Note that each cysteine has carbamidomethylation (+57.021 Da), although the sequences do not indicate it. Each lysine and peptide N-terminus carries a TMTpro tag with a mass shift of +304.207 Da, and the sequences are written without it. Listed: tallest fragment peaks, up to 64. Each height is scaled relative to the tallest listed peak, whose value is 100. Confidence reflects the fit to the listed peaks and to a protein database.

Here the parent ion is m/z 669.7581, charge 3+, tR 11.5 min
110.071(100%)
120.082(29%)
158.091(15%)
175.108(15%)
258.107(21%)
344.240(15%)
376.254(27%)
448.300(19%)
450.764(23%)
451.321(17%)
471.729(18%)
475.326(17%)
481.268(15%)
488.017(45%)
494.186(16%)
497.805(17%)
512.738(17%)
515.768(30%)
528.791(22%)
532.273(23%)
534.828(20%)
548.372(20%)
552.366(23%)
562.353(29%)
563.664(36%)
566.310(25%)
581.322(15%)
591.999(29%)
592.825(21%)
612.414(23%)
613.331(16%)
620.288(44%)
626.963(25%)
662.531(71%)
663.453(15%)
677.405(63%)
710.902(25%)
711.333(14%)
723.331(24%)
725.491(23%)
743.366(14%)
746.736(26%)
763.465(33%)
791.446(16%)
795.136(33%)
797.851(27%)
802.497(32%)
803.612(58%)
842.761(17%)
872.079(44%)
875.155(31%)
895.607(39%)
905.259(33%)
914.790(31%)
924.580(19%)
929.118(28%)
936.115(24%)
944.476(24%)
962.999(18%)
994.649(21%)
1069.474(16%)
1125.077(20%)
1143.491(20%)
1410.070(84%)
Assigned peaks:
y1 +K	451.32
y2 +T	552.37
y4 +PN	763.47
y5++ +H	450.76
b3 +PPL	612.41
b4 +L	725.49
b6 +LG	895.61
b7 +V	994.65
immonium H	110.07
First choice: PPLLLGVLHPNTK
Chance of being right: 0.90
Formula: C82[13C]14H161N19[15N]4O22; Monoisotopic mass: 2006.2538 Da; Share of listed intensity explained: 17%; Bond coverage: 8 of 12; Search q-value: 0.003; Protein: Adipocyte plasma membrane-associated protein (APMAP, Q9HDC9); Position in protein: 75-87; Species: Homo sapiens; Neutral mass: 2006.252 Da; Stretches of unproven order: P1-L3, L5-G6, P10-N11

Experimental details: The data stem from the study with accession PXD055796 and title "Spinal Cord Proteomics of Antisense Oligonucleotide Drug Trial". The analysed material came from Homo sapiens. Recorded for this sample: run type: fraction series; material: spinal cord tissue; extract: high-pH reversed-phase peptide fraction; fraction: 60. Digestion was done with trypsin. Instrument: Orbitrap Astral (fragmentation by HCD).